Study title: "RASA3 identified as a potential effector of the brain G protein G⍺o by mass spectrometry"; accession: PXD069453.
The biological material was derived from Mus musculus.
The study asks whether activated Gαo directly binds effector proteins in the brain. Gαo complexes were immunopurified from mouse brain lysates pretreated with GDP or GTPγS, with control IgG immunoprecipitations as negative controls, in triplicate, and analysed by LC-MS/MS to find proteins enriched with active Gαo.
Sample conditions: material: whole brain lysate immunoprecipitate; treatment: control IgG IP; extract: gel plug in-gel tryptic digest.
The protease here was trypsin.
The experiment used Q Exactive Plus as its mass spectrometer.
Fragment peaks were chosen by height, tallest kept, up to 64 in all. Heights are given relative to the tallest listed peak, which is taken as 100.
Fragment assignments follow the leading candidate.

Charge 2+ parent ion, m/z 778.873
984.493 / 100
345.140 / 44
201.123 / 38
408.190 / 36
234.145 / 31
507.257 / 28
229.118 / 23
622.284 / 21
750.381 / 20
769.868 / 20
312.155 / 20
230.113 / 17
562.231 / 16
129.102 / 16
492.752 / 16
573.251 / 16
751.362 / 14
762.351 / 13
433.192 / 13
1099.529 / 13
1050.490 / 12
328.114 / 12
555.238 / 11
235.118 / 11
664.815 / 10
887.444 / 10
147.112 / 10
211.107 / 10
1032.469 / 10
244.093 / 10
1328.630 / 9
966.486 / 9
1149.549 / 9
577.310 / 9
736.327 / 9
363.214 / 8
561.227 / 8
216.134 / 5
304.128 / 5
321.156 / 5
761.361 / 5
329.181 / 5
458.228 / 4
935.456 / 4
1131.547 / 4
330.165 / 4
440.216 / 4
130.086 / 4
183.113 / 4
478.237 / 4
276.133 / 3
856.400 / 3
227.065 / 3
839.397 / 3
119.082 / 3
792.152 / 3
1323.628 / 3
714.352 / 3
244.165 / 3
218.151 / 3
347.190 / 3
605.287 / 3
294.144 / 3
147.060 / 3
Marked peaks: {"147.112": "y1 +K", "234.145": "y2 +S", "408.190": "y3 +C(pam)", "507.257": "y4 +V", "622.284": "y5 +D", "750.381": "y6 +K", "887.444": "y7 +H", "984.493": "y8 +P", "492.752": "y8++", "1099.529": "y9 +D", "1328.630": "y11 +TQ", "664.815": "y11++", "714.352": "y12++ +V", "229.118": "b2 +EV", "330.165": "b3 +T", "458.228": "b4 +Q", "573.251": "b5 +D", "935.456": "b8 +PHK", "1050.490": "b9 +D", "1149.549": "b10 +V", "129.102": "y1-H2O", "130.086": "y1-NH3", "216.134": "y2-H2O", "966.486": "y8-H2O", "605.287": "y10-H2O++", "211.107": "b2-H2O", "312.155": "b3-H2O", "440.216": "b4-H2O", "555.238": "b5-H2O", "1032.469": "b9-H2O", "1131.547": "b10-H2O", "201.123": "a2", "769.868": "p-H2O++", "230.113": "int TQ", "235.118": "int PH", "244.093": "int QD", "329.181": "int VTQ", "345.140": "int TQD", "363.214": "int PHK", "478.237": "int DPHK", "577.310": "int PHKDV"}
Best candidate: EVTQDPHKDVC(pam)SK
Est. probability: 0.90
Modified residues: propionamide on C11
Calculated mass: 1555.7301 Da
Intensity explained: 82%
Bond coverage: 12 of 12
Protein's organism: Mus musculus
Observed mass: 1555.731 Da
Residues the ladder does not order: none